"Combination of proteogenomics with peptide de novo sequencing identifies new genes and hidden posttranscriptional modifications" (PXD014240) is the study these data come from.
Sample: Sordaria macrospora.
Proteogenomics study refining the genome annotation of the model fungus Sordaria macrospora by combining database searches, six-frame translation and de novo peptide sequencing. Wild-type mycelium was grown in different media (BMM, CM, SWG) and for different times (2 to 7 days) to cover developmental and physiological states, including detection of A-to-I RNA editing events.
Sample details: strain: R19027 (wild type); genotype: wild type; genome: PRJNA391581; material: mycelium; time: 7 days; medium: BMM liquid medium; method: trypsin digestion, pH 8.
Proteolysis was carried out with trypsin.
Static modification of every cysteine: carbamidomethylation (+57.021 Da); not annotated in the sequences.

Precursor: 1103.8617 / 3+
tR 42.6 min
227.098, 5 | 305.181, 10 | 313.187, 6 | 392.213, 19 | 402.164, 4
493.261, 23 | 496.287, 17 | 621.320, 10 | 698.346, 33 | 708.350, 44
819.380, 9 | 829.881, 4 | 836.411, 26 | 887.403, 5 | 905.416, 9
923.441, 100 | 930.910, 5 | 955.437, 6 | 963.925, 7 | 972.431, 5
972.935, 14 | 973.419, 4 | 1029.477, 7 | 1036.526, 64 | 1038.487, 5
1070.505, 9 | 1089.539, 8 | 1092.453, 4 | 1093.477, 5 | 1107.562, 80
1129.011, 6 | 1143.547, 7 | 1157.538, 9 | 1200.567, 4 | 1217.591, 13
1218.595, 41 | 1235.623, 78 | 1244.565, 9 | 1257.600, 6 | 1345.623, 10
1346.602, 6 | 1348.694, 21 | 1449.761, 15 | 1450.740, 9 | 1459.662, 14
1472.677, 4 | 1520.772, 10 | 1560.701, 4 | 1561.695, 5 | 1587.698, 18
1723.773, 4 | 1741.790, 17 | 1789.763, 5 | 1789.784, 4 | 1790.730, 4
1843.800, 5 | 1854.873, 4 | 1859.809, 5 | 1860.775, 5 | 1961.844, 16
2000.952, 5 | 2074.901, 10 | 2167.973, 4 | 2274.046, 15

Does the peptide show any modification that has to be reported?
No modification to report.

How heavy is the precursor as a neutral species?
The expression (m/z − 1.00728) × 3 evaluates to 3308.563 Da.

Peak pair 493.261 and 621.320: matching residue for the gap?
Gap 128.059: glutamine (Q), residue mass 128.059.

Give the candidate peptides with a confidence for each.
1) SDPELRPSTSSSTNTNDATIQALSQSQTSTGK	0.99

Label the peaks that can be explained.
{"y3": 305.181, "internal-IQA": 313.187, "y4": 392.213, "internal-TNDA": 402.164, "y5": 493.261, "internal-PELR": 496.287, "y6": 621.320, "b6": 698.346, "y7": 708.350, "y8-NH3": 819.380, "y8": 836.411, "y9": 923.441, "b18++": 930.910, "b19-H2O++": 972.431, "b19-NH3++": 972.935, "b20-NH3++": 1029.477, "y10": 1036.526, "b10": 1070.505, "y11-H2O": 1089.539, "b21-NH3++": 1093.477, "y11": 1107.562, "b22-NH3++": 1129.011, "b11": 1157.538, "y12-H2O": 1217.591, "y12-NH3": 1218.595, "y12": 1235.623, "b12": 1244.565, "b13": 1345.623, "y13": 1348.694, "y14": 1449.761, "b14": 1459.662, "y15": 1520.772, "b15": 1560.701, "b15 13C": 1561.695, "b17": 1789.784, "b18-NH3": 1843.800, "b19": 1961.844, "b22": 2274.046}